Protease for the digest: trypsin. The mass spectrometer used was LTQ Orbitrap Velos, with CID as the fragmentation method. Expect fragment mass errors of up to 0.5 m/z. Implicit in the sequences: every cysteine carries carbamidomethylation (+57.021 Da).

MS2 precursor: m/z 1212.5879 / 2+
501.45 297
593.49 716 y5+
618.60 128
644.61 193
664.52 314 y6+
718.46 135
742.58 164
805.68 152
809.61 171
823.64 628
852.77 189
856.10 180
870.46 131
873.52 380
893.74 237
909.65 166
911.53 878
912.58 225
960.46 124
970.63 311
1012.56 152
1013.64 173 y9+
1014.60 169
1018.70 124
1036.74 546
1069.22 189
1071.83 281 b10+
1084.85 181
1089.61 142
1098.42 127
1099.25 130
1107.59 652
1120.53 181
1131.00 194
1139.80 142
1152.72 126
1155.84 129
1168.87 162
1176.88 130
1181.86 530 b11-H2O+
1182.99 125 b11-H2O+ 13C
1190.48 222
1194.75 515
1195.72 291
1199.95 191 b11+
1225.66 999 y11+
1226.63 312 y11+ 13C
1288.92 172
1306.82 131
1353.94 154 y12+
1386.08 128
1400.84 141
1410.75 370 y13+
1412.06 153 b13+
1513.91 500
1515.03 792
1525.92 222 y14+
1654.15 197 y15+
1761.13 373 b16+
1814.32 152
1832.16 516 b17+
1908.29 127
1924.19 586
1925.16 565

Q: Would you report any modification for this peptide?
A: No, none.

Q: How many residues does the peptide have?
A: It contains 22 residues.

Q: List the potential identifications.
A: {"ALLLMQTQDGQPDTTFAPEGYK": "99%"}

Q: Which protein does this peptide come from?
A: Conserved domain protein (MXAN_5024, Q1D2E4), residues 323 to 344.

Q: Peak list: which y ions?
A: y5, y6, y9, y11, y12, y13, y14 and y15.

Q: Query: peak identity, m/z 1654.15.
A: Peak m/z 1654.15 -> y15+: the last 15 residues (QDGQPDTTFAPEGYK), charge 1+.

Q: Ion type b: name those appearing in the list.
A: b10, b11, b13, b16 and b17.